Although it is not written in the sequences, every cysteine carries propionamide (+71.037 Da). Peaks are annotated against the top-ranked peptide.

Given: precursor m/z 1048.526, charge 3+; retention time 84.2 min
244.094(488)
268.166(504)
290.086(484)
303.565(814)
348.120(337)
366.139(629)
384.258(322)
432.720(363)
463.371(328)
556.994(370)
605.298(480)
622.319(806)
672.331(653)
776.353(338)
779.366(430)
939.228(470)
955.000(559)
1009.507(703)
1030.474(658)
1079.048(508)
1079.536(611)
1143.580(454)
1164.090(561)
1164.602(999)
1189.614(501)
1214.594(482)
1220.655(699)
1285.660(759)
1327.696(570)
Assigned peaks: y7 = 779.366 | y10 = 1143.580 | y11 = 1214.594 | y12 = 1327.696 | y20^2 = 1079.048 | y22^2 = 1164.090 | y23^2 = 1220.655 | b3 = 348.120 | y22^2 M+1 = 1164.602
Assignment: SMENIELGLSEAQVMLALANHLSTVESEK, probability 0.90
Formula: C133H223N35O48S2 | Calculated monoisotopic mass: 3142.5526 Da | Explained intensity: 32% | Cleavages seen: 8 of 28 | Measured neutral mass: 3142.556 Da

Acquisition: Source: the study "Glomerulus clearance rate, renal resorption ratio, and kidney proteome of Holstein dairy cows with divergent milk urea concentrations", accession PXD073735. organism=Bos taurus. Conditions of this sample: strain: German Holstein; material: kidney cortex and medulla; medium: total mixed ration, 15% crude protein. Cleaved with trypsin. What were the spectra measured on? Q Exactive HF.